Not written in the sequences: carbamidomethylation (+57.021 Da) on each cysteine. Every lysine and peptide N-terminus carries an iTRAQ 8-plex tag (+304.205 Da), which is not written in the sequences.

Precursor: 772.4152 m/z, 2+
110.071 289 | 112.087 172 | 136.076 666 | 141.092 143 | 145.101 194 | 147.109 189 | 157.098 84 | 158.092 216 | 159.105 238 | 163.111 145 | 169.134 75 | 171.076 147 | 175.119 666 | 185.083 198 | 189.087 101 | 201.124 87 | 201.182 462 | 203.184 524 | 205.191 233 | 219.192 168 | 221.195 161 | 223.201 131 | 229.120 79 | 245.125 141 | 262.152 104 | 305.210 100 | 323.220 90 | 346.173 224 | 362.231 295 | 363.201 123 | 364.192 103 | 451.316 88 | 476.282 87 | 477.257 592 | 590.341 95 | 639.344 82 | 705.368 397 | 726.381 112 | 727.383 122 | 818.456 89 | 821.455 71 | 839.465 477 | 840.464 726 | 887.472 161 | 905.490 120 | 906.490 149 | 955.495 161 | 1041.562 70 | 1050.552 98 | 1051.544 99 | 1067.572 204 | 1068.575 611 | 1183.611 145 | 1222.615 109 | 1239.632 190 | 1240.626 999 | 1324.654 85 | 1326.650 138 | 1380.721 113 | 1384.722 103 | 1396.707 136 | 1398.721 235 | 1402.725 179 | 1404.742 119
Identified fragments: 175.119: y1, 262.152: y2, 363.201: y3, 476.282: y4, 639.344: y5, 726.381: y6, 839.465: y7, 1067.572: y9, 362.231: b1, 477.257: b2, 590.341: b3, 705.368: b4, 818.456: b5, 905.490: b6, 158.092: y1-17, 245.125: y2-17, 346.173: y3-17, 821.455: y7-18, 887.472: b6-18, 1050.552: b7-18, 112.087: immonium R-17, 136.076: immonium Y
Candidates:
1. GDLDLSYITSR - 0.99
Mods: only the fixed ones | Molecular formula: C60[13C]7H110N17[15N]O23 | Monoisotopic mass: 1542.8196 Da | Share of listed intensity explained: 38% | Cleavages seen: 10 of 10 | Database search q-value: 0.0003 | Neutral mass: 1542.816 Da | Order taken from the database: none

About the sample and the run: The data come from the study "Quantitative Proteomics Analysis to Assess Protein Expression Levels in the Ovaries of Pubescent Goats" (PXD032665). The sample was obtained from Capra hircus. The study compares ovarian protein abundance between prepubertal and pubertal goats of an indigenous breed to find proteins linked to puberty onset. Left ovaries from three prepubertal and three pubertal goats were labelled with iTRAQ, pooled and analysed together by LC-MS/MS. Sample conditions: strain: Anhui white goat; material: ovary; itraq mix: prepubertal and pubertal ovaries. Proteins were proteolysed with trypsin. Analysis was carried out on Q Exactive HF.